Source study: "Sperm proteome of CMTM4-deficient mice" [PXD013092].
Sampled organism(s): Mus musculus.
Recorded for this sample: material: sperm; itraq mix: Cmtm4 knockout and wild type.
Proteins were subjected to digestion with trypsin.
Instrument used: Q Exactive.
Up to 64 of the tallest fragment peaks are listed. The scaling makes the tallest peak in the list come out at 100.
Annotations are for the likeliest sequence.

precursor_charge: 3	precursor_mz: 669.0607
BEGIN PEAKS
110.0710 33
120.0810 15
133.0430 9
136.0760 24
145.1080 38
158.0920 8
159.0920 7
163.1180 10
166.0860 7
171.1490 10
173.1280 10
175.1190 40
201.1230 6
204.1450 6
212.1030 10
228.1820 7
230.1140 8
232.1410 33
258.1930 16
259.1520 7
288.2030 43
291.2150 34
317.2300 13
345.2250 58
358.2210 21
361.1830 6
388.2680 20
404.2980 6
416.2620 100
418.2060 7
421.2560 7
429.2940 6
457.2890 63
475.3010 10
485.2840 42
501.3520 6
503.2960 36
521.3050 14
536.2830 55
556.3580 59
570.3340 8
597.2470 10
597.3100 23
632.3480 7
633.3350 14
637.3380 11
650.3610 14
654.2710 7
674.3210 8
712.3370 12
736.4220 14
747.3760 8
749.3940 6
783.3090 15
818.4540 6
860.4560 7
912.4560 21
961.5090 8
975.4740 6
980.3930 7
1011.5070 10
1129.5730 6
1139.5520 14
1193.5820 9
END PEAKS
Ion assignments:
- y1, 291.2150
- y2, 404.2980
- y3, 501.3520
- y12^2, 736.4220
- b1, 258.1930
- imm. Y, 136.0760
- cleaved tag, 145.1080
First choice: [+144.1021]-IIYPTAPSRPYTPLK[+144.1021]
Est. probability: 0.90
Next best: none close
Modifications: an iTRAQ 4-plex tag on the N-terminus and an iTRAQ 4-plex tag on K15; Chemical formula: C90[13C]6H153N21[15N]2O23; Precursor mass error: -2.4 ppm; From protein: Lysophospholipase-like protein 1 (Lyplal1, Q3UFF7); Location: 57-71; Taxon: Mus musculus; Precursor neutral mass: 2004.160 Da; Residues whose order the peaks leave open: I2-Y3, P4-T12